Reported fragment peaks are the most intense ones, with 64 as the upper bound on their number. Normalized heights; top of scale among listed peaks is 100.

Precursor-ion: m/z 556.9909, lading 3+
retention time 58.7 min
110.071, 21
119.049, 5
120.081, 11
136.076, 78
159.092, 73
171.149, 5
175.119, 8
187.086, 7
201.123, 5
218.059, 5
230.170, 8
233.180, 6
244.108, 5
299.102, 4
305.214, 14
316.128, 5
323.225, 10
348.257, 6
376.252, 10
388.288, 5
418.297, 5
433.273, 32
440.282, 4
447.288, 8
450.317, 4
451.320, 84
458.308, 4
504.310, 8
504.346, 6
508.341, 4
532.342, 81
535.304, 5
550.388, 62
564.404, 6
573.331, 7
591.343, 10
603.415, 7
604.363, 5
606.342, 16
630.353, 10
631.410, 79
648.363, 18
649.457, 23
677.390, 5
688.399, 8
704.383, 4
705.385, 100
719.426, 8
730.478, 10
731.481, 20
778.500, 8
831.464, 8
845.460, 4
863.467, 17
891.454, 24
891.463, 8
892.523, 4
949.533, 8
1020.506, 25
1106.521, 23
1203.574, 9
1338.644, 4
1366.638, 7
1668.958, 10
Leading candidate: (tmtpro)-AAGSGGWEVVK(tmtpro)
Reliability: very strong, 99%
Competing matches: none found
PTMs: a TMTpro tag on the N-terminus and a TMTpro tag on K11
Monoisotopic mass: 1667.9492 Da
Precursor mass error: +1.0 ppm
Matched intensity: 47%
Backbone bonds with an ion: 10 of 10
Precursor neutral mass: 1667.951 Da
Order taken from the database: none
Interpreted peaks: 159.09: W immonium; 244.11: int. GW; 305.21: intact tag; 316.13: int. WE; 348.26: a1; 376.25: b1; 447.29: b2; 451.32: y1; 504.31: b3; 550.39: y2; 573.33: b4-18; 591.34: b4; 630.35: b5-18; 648.36: b5; 649.46: y3; 677.39: a6; 705.39: b6; 778.50: y4; 863.47: a7; 891.46: b7; 1020.51: b8; 1668.96: parent

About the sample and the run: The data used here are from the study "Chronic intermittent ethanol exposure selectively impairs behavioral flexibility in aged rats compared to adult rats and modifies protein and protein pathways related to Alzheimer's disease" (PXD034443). Taxonomy: Rattus norvegicus. Sample details: material: hippocampus; time: aged (70 weeks old at start); tmt mix: ethanol gavage and water gavage rats; fraction: 17. Peptides were produced with trypsin as the protease. Spectra from Q Exactive HF.